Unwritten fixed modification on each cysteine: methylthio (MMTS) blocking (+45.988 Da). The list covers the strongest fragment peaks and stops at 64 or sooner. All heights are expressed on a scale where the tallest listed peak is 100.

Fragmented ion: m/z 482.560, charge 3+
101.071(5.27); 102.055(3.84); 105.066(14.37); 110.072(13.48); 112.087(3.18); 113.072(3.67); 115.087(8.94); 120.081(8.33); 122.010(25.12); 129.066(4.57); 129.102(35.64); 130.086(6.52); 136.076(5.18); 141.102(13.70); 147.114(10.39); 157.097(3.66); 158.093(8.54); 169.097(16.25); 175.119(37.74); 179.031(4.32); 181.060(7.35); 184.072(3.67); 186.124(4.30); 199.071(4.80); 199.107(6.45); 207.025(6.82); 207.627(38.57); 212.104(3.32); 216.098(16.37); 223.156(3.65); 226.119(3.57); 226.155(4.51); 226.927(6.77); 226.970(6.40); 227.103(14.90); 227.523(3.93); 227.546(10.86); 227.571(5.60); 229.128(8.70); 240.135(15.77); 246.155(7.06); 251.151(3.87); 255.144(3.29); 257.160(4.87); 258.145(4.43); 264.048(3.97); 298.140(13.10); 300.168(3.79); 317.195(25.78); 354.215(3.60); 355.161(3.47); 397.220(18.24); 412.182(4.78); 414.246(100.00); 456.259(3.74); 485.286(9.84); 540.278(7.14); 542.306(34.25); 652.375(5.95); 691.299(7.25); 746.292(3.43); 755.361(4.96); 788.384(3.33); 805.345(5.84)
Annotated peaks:
175.119: y1+ +R
246.155: y2+ +A
317.195: y3+ +A
414.246: y4+ +P
207.627: y4++
485.286: y5+ +A
542.306: y6+ +G
691.299: y7+ +C
805.345: y9+ +GG
216.098: b2+ +SQ
755.361: b8+
158.093: y1-NH3+
229.128: y2-NH3+
300.168: y3-NH3+
397.220: y4-NH3+
199.071: b2-NH3+
129.066: internal AG
141.102: internal AP-CO
169.097: internal AP
179.031: internal GC-CO
199.107: internal PE-CO
207.025: internal GC
226.119: internal GAP
226.155: internal KP
227.103: internal PE
240.135: internal APA
257.160: internal QK
264.048: internal GGC
298.140: internal PEA
354.215: internal QKP
355.161: internal PEAG
412.182: internal PEAGG
101.071: immonium Q
102.055: immonium E
112.087: immonium R-NH3
Putative peptide: SQKPEAGGCGAPAAR, 0.99
Elemental formula: C57H96N20O20S2 | Share of listed intensity explained: 67% | Cleavages seen: 9 of 14 | Neutral mass: 1444.658 Da | Residues the ladder does not order: S1-Q2, K3-A6

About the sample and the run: Organism of origin: Homo sapiens. Recorded for this sample: strain: HEK293T; material: whole-cell lysate; extract: none (whole-cell digest); pool: Control-PEROXO and HA-PEROXO cells combined, high pH fractionated. The protease here was trypsin. The instrument used was Q Exactive HF-X.